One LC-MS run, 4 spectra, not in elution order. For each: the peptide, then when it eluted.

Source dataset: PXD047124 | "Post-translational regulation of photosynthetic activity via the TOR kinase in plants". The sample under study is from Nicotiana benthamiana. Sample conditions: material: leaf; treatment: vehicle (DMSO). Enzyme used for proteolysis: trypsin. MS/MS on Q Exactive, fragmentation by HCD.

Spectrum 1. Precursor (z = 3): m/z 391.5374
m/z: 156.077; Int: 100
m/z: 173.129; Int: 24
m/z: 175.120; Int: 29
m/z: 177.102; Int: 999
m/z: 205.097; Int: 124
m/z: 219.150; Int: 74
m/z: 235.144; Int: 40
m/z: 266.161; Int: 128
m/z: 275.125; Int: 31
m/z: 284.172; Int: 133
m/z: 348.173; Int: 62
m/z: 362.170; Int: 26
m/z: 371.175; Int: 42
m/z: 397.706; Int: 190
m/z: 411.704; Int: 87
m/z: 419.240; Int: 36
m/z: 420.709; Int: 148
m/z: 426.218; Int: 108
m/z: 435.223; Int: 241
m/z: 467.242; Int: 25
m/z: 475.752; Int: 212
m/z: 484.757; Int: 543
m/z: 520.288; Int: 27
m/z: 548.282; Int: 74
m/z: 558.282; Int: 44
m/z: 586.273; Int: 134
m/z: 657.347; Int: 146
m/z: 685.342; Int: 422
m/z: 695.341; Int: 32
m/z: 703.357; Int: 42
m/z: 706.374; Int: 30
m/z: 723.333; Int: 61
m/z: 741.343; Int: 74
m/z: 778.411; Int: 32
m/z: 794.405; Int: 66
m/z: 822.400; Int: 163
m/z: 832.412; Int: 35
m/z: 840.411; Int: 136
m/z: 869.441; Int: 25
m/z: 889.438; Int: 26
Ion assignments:
mz,ion
284.172,y2
706.374,y5
869.441,y6
435.223,y6++
484.757,y7++
205.097,b2
889.438,b7
266.161,y2-H2O
426.218,y6-H2O++
475.752,y7-H2O++
177.102,a2
275.125,int HH
419.240,int VYR
548.282,int VYRE
586.273,int YREH
Interpretation: GFVYREHHK
Estimated confidence: 0.99
Elution time: 10.8 minutes

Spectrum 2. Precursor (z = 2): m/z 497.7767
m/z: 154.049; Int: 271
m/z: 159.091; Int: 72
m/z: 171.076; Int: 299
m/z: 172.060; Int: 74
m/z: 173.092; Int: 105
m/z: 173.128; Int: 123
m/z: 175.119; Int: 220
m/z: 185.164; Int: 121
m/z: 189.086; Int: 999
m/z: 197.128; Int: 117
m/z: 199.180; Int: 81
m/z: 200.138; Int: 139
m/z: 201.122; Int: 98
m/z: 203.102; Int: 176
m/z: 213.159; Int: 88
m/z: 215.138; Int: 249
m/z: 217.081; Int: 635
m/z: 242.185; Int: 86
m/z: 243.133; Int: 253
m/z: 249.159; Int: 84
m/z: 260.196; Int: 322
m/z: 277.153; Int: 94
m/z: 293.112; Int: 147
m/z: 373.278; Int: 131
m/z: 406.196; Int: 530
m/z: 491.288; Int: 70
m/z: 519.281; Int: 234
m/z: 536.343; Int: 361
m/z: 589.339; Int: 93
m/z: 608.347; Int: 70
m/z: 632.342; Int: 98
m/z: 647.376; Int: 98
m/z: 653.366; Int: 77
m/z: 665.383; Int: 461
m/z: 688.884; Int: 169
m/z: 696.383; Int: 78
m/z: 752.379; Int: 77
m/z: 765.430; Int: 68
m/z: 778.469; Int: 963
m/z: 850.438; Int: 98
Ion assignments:
mz,ion
260.196,y2
373.278,y3
536.343,y4
665.383,y5
778.469,y6
217.081,b2
242.185,y2-H2O
647.376,y5-H2O
189.086,a2
215.138,int EI-CO
243.133,int EI
249.159,int YL-CO
277.153,int YL
293.112,int EY
406.196,int IEY
519.281,int IEYL
Interpretation: SEIEYLLK
Estimated confidence: 0.99
Elution time: 27.7 minutes

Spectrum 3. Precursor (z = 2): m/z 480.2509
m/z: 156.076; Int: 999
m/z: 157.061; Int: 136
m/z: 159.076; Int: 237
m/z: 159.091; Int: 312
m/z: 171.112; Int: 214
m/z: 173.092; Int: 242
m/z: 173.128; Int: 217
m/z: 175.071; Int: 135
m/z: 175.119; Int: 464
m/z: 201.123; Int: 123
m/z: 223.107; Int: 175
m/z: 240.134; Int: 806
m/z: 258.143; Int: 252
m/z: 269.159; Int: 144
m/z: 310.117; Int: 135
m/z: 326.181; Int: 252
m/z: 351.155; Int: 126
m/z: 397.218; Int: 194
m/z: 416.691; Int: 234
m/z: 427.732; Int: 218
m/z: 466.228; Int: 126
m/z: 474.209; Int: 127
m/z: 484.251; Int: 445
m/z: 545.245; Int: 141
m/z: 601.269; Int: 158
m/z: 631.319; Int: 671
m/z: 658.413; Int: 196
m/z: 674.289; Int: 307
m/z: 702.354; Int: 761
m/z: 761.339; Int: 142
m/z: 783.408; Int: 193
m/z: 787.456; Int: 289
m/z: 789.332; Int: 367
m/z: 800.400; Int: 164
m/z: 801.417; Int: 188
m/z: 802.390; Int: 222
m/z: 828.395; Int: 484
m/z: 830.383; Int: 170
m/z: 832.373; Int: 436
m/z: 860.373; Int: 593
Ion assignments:
mz,ion
156.076,y1
269.159,y2
326.181,y3
397.218,y4
484.251,y5
631.319,y6
702.354,y7
801.417,y8
159.076,b2
258.143,b3
783.408,y8-H2O
240.134,b3-H2O
171.112,int VA
173.128,int TV-CO
201.123,int TV
Interpretation: GTVAFSAGLH
Estimated confidence: 0.99
Elution time: 20.2 minutes

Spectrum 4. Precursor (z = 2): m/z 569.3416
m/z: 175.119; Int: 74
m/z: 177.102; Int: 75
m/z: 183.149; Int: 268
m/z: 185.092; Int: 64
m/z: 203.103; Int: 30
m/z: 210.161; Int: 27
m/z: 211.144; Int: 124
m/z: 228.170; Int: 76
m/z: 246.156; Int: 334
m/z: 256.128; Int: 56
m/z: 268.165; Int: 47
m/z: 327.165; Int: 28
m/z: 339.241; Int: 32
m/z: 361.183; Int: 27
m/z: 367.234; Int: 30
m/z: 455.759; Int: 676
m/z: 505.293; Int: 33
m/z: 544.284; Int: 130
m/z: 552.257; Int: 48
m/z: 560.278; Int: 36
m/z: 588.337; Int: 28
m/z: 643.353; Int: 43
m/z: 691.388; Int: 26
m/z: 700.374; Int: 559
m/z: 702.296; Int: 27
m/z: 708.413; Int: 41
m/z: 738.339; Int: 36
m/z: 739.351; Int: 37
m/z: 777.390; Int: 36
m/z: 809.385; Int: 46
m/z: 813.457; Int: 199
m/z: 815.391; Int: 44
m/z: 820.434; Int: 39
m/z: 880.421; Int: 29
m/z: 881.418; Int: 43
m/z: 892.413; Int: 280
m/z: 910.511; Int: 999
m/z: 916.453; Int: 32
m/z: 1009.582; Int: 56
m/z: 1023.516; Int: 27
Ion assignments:
mz,ion
203.103,y2
544.284,y5
643.353,y6
700.374,y7
813.457,y8
910.511,y9
455.759,y9++
1009.582,y10
505.293,y10++
228.170,b2
185.092,y2-H2O
210.161,b2-H2O
211.144,b2-NH3
268.165,int PLG
367.234,int VPLG
Interpretation: KVPLGVNARPS
Estimated confidence: 0.99
Elution time: 13.4 minutes